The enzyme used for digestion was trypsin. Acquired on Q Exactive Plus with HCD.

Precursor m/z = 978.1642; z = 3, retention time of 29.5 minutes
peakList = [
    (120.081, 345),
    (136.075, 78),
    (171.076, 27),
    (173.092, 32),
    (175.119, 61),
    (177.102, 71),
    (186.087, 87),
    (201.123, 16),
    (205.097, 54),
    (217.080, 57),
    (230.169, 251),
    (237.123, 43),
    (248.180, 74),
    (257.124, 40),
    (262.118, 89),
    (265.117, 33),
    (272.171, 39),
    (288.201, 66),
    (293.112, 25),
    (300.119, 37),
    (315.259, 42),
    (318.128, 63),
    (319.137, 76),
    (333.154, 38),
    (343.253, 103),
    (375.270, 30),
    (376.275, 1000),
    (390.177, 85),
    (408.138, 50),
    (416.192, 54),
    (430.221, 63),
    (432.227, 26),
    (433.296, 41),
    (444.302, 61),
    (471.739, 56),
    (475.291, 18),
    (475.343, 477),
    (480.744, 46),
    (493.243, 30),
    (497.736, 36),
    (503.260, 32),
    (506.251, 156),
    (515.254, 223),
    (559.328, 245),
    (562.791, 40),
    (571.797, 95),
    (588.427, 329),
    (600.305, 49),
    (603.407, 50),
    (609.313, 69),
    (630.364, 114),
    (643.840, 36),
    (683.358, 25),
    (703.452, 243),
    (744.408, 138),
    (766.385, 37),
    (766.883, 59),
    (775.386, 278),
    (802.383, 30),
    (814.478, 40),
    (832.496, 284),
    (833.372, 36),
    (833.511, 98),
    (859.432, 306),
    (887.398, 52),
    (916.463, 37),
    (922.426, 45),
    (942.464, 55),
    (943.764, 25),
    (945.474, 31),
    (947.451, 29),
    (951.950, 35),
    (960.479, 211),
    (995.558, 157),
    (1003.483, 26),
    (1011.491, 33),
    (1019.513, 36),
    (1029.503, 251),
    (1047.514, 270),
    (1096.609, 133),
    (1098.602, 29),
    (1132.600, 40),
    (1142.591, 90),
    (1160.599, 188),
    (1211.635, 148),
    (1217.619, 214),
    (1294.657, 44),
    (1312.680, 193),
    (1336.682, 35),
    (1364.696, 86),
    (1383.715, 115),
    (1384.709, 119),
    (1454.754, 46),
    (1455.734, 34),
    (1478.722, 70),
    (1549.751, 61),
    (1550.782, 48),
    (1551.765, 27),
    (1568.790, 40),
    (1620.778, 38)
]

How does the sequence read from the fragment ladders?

Precursor: m/z 978.1642; charge: 3+; neutral mass: 2931.471 Da.

With water plus a proton (19.018) as the starting point, the y ladder from the C-terminus reads:
y1 376.275: +357.257 = K(+229.16)
y2 475.343: +99.068 = V
y3 588.427: +113.084 = L/I
y4 703.452: +115.025 = D
y5 832.496: +129.044 = E
y6 995.558: +163.062 = Y
y7 1096.609: +101.051 = T
y8 1211.635: +115.026 = D
y9 1312.680: +101.045 = T
y10 1383.715: +71.035 = A
y11 1454.754: +71.039 = A
y12 1568.790: +114.036 = N
From the last y ion up to MH+: 1363.69 = a gap that this step does not resolve

Beginning at a proton (1.007), read the b ions from the N-terminus:
b1 343.253: +342.246 = L/I with the terminal +229.16
b2 444.302: +101.049 = T
b3 559.328: +115.026 = D
b4 630.364: +71.036 = A
b5 744.408: +114.044 = N
b6 859.432: +115.024 = D
b7 960.479: +101.047 = T
b8 1047.514: +87.035 = S
b9 1160.599: +113.085 = L/I
b10 1217.619: +57.020 = G
b11 1364.696: +147.077 = F
b12 1478.722: +114.026 = N
b13 1549.751: +71.029 = A

For the matched peptide, (+229.16)-LTDANDTSLGFNAATDTYEDLVK(+229.16), the calculated mass is 2931.476 Da. The ladders do not distinguish L from I.

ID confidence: 0.99
Peak assignments:
y1+: 376.28
y2+: 475.34
immonium F: 120.08
y3+: 588.43
b6+: 859.43
y5+: 832.50
b8+: 1047.51
whole tag: 230.17
b8-H2O+: 1029.50
b3+: 559.33
y4+: 703.45
b10+: 1217.62
b7+: 960.48
y9+: 1312.68
b9+: 1160.60
y6+: 995.56
y8+: 1211.64
b5+: 744.41
y7+: 1096.61
y10+ isotope: 1384.71
y10+: 1383.72
b4+: 630.36
b1+: 343.25
b9-H2O+: 1142.59
FN internal: 262.12
AN internal: 186.09
b11+: 1364.70
GFNA internal: 390.18
immonium Y: 136.08
GFN internal: 319.14
GF-CO internal: 177.10
b12+: 1478.72
TDT internal: 318.13
b2+: 444.30
b13+: 1549.75
TD internal: 217.08
b7-H2O+: 942.46
GF internal: 205.10
YED internal: 408.14
y12-H2O+: 1550.78
y11+: 1454.75
y9-H2O+: 1294.66
TY-CO internal: 237.12
a1+: 315.26
NAA internal: 257.12
a9+: 1132.60
y12+: 1568.79
y5-H2O+: 814.48
FNA internal: 333.15
TDT-H2O internal: 300.12
a8+: 1019.51
TY internal: 265.12
AT internal: 173.09
y12-NH3+: 1551.77
y10-H2O++: 683.36
YE internal: 293.11
SL internal: 201.12